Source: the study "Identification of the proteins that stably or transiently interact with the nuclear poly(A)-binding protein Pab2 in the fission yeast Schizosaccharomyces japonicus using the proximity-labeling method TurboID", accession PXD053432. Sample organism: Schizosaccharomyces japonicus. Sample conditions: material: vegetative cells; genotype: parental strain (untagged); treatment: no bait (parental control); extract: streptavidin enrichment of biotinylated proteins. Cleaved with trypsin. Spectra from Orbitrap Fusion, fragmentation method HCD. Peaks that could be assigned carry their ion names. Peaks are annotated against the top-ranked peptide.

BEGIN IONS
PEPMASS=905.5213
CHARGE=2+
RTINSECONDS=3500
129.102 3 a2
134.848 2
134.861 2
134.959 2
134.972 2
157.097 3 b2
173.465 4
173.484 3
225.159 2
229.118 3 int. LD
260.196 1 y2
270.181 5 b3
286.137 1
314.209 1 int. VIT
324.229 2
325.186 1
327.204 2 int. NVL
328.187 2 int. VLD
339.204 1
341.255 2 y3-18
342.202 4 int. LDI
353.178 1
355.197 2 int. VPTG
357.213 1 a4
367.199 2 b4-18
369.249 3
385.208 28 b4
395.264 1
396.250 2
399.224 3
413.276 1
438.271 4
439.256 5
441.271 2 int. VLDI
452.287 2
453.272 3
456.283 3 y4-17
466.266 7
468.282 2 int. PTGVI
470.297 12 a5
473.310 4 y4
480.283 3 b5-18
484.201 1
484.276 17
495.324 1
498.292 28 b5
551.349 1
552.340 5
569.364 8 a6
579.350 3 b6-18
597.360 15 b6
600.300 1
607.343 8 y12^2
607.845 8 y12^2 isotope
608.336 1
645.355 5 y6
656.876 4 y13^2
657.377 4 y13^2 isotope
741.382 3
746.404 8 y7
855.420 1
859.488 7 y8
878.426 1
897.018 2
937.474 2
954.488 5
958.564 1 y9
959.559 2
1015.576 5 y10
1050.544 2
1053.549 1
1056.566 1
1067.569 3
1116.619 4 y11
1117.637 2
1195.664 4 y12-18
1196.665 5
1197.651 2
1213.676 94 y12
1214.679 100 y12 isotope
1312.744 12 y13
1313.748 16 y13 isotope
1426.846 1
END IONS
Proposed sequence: GVLDIVPTGVITGDNVLK, 99%
Modifications: none | Molecular formula: C81H140N20O26 | Precursor mass error: +1.8 ppm | Cleavages seen: 13 of 17 | Precursor neutral mass: 1809.028 Da | Residues whose order the peaks leave open: G1-V2, G13-D14, N15-V16, L17-K18